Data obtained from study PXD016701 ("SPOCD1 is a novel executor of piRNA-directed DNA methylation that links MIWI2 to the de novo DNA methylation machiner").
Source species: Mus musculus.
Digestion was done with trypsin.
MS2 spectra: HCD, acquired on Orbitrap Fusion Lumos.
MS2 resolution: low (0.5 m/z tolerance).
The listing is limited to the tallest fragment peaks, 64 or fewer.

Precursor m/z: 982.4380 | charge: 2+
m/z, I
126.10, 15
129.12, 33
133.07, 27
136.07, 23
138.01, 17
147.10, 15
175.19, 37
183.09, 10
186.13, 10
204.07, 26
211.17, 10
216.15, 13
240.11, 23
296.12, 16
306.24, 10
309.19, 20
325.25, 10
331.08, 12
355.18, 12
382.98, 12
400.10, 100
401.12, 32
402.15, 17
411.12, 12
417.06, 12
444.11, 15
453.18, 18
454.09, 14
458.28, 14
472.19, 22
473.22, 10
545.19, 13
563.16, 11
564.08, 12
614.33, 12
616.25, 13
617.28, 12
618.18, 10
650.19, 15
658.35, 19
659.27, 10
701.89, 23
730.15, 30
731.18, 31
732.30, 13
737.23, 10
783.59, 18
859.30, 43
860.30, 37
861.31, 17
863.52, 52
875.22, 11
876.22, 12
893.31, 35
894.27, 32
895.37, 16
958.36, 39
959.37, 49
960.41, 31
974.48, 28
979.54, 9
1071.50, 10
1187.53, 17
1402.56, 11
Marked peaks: 136.07 imm Y, 175.19 y1, 240.11 b2, 306.24 y2, 382.98 b3-NH3, 400.10 b3, 401.12 b3+i, 453.18 y3, 545.19 b4-H2O, 563.16 b4, 616.25 y4, 650.19 b5, 730.15 y5, 859.30 y6, 875.22 b7-H2O, 876.22 b7-NH3, 893.31 b7, 958.36 y7, 1071.50 y8
Interpretation: [Gln->pyro-Glu]-QQC[Carbamidomethyl]YSKDIVENYFMR (prob. 99%)
Cleavages seen: 12 of 14
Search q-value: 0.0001
Protein: Transcription intermediary factor 1-beta (Trim28, Q62318)
Location: 123-137
Species: Mus musculus
Stretches of unproven order: Q1-Q2, K6-D7